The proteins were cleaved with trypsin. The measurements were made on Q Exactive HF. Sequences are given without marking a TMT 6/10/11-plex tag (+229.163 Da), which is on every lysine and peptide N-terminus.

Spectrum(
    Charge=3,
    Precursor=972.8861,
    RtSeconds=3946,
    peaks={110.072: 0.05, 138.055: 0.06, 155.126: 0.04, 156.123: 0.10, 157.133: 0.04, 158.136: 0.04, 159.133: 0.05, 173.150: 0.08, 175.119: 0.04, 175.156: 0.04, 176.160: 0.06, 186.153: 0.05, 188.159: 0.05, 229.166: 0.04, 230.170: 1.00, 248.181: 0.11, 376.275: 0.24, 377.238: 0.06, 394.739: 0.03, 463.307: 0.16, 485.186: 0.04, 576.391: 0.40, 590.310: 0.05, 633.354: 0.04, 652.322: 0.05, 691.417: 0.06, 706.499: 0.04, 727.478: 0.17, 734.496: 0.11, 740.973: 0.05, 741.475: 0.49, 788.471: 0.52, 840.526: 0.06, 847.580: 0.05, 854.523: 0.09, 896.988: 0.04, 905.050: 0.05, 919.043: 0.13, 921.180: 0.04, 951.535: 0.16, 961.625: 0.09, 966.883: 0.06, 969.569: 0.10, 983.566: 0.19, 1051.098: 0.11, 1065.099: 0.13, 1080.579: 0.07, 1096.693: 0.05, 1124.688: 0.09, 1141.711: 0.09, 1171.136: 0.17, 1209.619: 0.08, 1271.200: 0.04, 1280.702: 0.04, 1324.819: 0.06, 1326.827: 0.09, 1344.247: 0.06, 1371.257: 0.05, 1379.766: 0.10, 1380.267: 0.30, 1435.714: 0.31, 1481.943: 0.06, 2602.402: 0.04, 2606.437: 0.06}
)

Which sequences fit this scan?
FKLNYKPEEEYPDLSK (confidence 99%)

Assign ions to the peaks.
cleaved tag = 230.170 | y5+ = 788.471 | b6++ = 741.475 | y3+ = 576.391 | y10+ = 1435.714 | y1+ = 376.275 | b10++ = 983.566 | b13++ = 1171.136 | y2+ = 463.307 | y6+ = 951.535 | b11++ = 1065.099 | b9++ = 919.043 | b2+ = 734.496 | b5+ = 1124.688 | b4+ = 961.625 | b8++ = 854.523 | y8+ = 1209.619 | y7+ = 1080.579 | precursor-H2O+++ = 966.883 | b6+ = 1481.943 | b1+ = 377.238 | y4+ = 691.417 | a5+ = 1096.693 | b3+ = 847.580 | b15++ = 1271.200 | y11++ = 896.988 | int(PEEE) = 485.186 | a2+ = 706.499 | y5++ = 394.739

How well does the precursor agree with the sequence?
Error -3.1 ppm vs. calculated m/z 972.8891.